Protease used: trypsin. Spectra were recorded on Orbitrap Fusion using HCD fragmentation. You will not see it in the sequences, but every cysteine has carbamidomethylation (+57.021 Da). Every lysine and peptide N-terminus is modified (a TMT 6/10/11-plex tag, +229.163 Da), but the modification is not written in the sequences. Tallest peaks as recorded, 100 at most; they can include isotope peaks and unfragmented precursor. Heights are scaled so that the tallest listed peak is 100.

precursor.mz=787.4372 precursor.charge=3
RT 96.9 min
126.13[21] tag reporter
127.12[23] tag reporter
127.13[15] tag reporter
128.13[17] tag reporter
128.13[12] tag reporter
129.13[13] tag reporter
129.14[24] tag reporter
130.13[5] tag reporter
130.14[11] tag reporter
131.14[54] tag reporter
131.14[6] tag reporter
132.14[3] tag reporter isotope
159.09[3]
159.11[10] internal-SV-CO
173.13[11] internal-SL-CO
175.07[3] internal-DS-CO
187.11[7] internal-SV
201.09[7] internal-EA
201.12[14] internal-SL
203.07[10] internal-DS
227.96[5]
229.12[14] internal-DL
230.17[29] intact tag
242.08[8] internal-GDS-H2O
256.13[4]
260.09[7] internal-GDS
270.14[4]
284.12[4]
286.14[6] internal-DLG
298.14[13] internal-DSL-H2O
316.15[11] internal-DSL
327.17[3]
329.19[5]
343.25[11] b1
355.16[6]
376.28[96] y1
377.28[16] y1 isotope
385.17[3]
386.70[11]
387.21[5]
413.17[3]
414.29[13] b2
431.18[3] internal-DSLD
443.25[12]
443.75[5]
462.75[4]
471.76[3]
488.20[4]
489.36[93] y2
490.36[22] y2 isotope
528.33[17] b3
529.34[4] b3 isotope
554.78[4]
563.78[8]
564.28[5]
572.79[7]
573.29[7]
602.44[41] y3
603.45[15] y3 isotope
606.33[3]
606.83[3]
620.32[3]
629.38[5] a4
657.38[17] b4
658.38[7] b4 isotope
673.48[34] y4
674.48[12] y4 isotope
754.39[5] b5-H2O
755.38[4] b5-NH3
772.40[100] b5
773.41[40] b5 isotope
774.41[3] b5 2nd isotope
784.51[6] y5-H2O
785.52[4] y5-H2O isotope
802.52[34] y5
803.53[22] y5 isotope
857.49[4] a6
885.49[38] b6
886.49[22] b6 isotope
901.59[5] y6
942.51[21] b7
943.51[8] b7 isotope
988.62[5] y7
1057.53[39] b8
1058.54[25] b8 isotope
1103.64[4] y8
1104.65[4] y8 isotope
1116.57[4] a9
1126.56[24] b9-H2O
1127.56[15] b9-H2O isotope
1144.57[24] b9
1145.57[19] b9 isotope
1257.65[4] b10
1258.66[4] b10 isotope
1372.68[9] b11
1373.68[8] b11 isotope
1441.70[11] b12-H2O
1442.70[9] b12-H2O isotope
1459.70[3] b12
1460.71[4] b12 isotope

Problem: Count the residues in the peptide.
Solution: Its length is 18 residues.

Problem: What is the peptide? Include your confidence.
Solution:
1. LANEDLGDSLDSVEALIK - 0.99

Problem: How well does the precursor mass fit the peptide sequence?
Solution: Taking 787.4369 as the calculated m/z, the error equals +0.4 ppm.